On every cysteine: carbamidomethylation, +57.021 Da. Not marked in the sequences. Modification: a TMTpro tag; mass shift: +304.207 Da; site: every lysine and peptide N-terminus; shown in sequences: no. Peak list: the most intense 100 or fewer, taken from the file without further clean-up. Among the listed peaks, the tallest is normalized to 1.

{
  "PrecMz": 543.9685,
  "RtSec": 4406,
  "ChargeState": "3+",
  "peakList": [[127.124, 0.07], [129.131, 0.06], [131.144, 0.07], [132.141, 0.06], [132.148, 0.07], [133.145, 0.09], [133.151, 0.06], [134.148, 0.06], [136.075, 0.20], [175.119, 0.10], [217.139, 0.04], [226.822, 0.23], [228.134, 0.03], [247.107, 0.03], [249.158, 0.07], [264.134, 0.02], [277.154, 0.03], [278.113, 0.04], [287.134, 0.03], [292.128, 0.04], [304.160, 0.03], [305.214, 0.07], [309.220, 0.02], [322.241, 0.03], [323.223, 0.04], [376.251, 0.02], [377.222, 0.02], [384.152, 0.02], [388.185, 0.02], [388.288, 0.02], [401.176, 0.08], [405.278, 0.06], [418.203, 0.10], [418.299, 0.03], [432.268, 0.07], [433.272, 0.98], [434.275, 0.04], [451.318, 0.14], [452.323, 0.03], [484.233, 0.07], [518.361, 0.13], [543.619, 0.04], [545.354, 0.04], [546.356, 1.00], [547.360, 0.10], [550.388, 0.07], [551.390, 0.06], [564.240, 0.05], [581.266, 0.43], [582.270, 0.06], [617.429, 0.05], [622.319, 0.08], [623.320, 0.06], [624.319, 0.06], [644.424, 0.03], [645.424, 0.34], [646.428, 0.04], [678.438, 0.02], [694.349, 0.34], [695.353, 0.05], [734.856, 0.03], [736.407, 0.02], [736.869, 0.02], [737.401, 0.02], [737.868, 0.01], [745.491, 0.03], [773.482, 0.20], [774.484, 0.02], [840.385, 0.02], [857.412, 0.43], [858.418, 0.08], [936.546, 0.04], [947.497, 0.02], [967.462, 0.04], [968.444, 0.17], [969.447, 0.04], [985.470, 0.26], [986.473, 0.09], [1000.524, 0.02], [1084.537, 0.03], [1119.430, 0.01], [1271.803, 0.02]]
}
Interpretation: QLVQYLYNER, 0.99
PTMs: only the fixed ones; Error: -0.6 ppm; Share of listed intensity explained: 83%; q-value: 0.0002; Protein match: Mannose-6-phosphate isomerase (manA, Q6MJ64); Organism: Bdellovibrio bacteriovorus; Stretches of unproven order: none
Fragment ions: y1+ at 175.12, y2+ at 304.16, y3+ at 418.20, y4+ at 581.27, y5+ at 694.35, y6+ at 857.41, y7+ at 985.47, y8+ at 1084.54, b1+ at 433.27, b2+ at 546.36, b3+ at 645.42, b4+ at 773.48, b5+ at 936.55, y2-NH3+ at 287.13, y3-NH3+ at 401.18, y4-NH3+ at 564.24, y6-NH3+ at 840.39, y7-H2O+ at 967.46, y7-NH3+ at 968.44, y7-H2O++ at 484.23, a1+ at 405.28, a2+ at 518.36, a3+ at 617.43, a4+ at 745.49, internal-VQ at 228.13, internal-YL-CO at 249.16, internal-QY-CO at 264.13, internal-YL at 277.15, internal-YN at 278.11, internal-QY at 292.13, Imm-Y at 136.08, tag ion at 305.21, reporter ion at 127.12, reporter ion at 129.13, reporter ion at 131.14, reporter ion at 132.14, reporter ion at 132.15, reporter ion at 133.15, reporter ion at 133.15, reporter ion at 134.15, b1+ isotope at 434.28, b2+ isotope at 547.36, y4+ isotope at 582.27, b3+ isotope at 646.43, y5+ isotope at 695.35, b4+ isotope at 774.48, y6+ isotope at 858.42, y7-NH3+ isotope at 969.45, y7+ isotope at 986.47

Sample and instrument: Sampled organism(s): Bdellovibrio bacteriovorus HD100. The sample: strain: HD100 and K-12 MG1655; material: cell pellet; genotype: wild type; medium: Ca/HEPES buffer. Protein digestion was performed with trypsin. The peptides were measured on Orbitrap Fusion Lumos.